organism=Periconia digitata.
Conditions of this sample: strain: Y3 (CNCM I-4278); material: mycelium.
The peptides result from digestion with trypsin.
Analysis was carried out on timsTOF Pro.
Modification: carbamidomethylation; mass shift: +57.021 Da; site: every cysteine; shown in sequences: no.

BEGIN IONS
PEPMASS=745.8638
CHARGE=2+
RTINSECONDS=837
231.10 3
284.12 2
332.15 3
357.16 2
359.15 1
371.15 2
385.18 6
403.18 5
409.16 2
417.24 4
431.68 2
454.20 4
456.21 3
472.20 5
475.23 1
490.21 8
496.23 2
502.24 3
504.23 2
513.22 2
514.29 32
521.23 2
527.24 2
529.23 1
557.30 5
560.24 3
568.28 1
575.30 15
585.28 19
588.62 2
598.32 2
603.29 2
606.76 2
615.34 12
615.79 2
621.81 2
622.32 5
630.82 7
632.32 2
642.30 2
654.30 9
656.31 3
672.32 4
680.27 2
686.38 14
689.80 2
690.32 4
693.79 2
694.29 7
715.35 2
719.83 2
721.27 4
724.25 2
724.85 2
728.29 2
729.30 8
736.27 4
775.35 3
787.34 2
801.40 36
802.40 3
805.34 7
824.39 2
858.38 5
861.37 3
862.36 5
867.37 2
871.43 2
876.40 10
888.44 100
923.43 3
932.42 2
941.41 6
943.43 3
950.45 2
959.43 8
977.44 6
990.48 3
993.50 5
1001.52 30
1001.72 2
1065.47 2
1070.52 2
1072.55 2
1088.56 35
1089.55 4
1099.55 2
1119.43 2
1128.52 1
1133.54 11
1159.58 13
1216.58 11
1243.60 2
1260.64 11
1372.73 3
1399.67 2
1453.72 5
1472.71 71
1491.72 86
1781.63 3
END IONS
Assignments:
m/z 417.24: y_4
m/z 514.29: y_5
m/z 615.34: y_6
m/z 686.38: y_7
m/z 801.40: y_8
m/z 888.44: y_9
m/z 1001.52: y_10
m/z 1088.56: y_11
m/z 1159.58: y_12
m/z 1260.64: y_13
m/z 630.82: y_13²⁺
m/z 231.10: b_2
m/z 403.18: b_4
m/z 490.21: b_5
m/z 603.29: b_6
m/z 690.32: b_7
m/z 805.34: b_8
m/z 876.40: b_9
m/z 977.44: b_10
m/z 1216.58: b_13
m/z 598.32: y_6-NH3
m/z 1243.60: y_13-NH3
m/z 621.81: y_13-H2O²⁺
m/z 622.32: y_13-NH3²⁺
m/z 472.20: b_5-H2O
m/z 585.28: b_6-H2O
m/z 672.32: b_7-H2O
m/z 787.34: b_8-H2O
m/z 858.38: b_9-H2O
m/z 959.43: b_10-H2O
m/z 575.30: a_6
Sequence: TETASLSDATPAAQK (0.99)
Monoisotopic mass: 1489.7260 Da
Bonds covered: 11 of 14
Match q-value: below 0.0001
Measured neutral mass: 1489.713 Da